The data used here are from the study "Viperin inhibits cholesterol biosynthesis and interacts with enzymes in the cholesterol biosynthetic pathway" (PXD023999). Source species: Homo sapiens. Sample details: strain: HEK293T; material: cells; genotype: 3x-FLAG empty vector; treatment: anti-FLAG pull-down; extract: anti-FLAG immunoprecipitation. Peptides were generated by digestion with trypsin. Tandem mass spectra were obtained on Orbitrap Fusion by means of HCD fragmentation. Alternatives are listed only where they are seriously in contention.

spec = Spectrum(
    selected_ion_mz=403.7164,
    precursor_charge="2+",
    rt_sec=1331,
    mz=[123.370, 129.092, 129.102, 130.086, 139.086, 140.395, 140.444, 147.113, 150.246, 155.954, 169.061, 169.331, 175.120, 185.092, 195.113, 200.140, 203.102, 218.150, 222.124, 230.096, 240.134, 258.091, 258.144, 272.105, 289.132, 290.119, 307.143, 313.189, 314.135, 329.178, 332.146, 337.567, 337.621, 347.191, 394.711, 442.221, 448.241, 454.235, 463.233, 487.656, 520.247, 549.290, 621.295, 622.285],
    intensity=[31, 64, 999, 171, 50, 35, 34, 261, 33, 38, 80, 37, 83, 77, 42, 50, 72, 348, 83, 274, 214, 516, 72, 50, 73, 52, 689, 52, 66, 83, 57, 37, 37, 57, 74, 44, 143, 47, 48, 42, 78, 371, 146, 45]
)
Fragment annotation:
y1-H2O 129.102
y1-NH3 130.086
y1 147.113
y2-H2O 200.140
y2 218.150
b2-H2O 240.134
b2 258.144
internal TTE-H2O 314.135
y3-H2O 329.178
internal TTE 332.146
y3 347.191
p-H2O 2+ 394.711
y4 448.241
y5 549.290
Peptide candidates:
1. EKTTEAK, secure, 99%
Calculated mass: 805.4181 Da
Explained intensity: 50%
Backbone bonds with an ion: 5 of 6
From protein: Zinc finger Ran-binding domain-containing protein 2 (ZRANB2, O95218)
Residues: 37-43
Precursor neutral mass: 805.418 Da
Residues the ladder does not order: E1-K2